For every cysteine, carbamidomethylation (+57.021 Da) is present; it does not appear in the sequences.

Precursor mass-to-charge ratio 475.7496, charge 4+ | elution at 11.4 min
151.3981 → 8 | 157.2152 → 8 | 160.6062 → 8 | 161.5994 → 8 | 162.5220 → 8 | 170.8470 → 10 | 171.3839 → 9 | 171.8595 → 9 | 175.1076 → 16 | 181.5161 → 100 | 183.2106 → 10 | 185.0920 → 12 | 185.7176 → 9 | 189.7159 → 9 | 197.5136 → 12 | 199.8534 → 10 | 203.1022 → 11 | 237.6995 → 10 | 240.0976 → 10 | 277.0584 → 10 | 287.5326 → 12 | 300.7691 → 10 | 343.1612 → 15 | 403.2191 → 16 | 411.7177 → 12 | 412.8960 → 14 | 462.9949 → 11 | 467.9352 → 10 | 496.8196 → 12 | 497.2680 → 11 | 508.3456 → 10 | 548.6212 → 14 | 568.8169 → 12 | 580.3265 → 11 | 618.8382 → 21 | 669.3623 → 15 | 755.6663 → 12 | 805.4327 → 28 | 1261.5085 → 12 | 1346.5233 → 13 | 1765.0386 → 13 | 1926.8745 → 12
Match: AAAEAPAAAAAAASKDEAKSK
Certainty: 0.60
Precursor neutral mass: 1898.969 Da
Labelled peaks: b4 at 343.1612, y7 2+ at 403.2191, y7 at 805.4327

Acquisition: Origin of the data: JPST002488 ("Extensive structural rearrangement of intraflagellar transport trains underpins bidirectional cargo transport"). Sample species: Chlamydomonas reinhardtii. Experimental condition: strain: CC-4422 (dhc1b-3, mt+); genotype: dhc1b-3 temperature-sensitive dynein-2 heavy chain mutant; material: cilia; treatment: 34 °C for 10 hours, in situ DSSO cross-linking; medium: Tris-acetate-phosphate (TAP); extract: DSSO cross-linked peptides, size exclusion chromatography fraction; fraction: SEC C4. The enzyme used for digestion was trypsin. Which instrument? Orbitrap Eclipse.